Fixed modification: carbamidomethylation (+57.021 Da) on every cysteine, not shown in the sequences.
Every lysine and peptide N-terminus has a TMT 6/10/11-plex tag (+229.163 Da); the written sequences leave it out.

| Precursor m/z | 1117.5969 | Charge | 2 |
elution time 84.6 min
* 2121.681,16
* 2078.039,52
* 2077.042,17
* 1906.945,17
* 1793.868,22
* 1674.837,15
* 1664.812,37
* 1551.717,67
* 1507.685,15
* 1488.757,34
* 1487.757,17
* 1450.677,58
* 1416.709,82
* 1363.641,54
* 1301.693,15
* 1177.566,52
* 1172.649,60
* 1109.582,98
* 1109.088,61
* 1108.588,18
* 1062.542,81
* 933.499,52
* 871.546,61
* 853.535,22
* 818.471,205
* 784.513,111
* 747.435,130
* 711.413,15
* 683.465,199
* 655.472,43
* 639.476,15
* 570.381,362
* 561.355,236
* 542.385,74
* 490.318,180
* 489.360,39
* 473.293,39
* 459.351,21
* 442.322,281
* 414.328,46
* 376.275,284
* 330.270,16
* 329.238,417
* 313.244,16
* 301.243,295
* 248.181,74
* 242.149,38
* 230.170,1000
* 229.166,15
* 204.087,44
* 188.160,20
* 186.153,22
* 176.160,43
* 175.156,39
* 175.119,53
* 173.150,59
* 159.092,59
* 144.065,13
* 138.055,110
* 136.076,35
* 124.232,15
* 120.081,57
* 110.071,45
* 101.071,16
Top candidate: VLQLTSWDEDAWANK
Match probability: 0.99
Mods: only the fixed ones
Formula: C96[13C]8H158N22[15N]2O30
Share of listed intensity explained: 84%
Bond coverage: 14 of 14
Protein match: Vinculin (VCL, A0A669ED67)
Residues: 247-261
Measured neutral mass: 2233.179 Da
What each peak is: 101.071 immonium Q, 159.092 immonium W, 230.170 tag ion, 242.149 int LQ, 301.243 a1, 329.238 b1, 376.275 y1, 414.328 a2, 442.322 b2, 473.293 y2-NH3, 490.318 y2, 542.385 a3, 561.355 y3, 570.381 b3, 655.472 a4, 683.465 b4, 747.435 y4, 784.513 b5, 818.471 y5, 853.535 b6-H2O, 871.546 b6, 933.499 y6, 1062.542 y7, 1108.588 prec-H2O 2+, 1109.088 prec-NH3 2+, 1109.582 prec-NH3 2+ iso1, 1172.649 b8, 1177.566 y8, 1301.693 b9, 1363.641 y9, 1416.709 b10, 1450.677 y10, 1487.757 b11, 1551.717 y11, 1664.812 y12

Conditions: The sample material stems from Oreochromis niloticus niloticus. Recorded for this sample: fraction: 10. Enzyme: trypsin. Fragmentation was carried out by HCD, with Q Exactive as the instrument.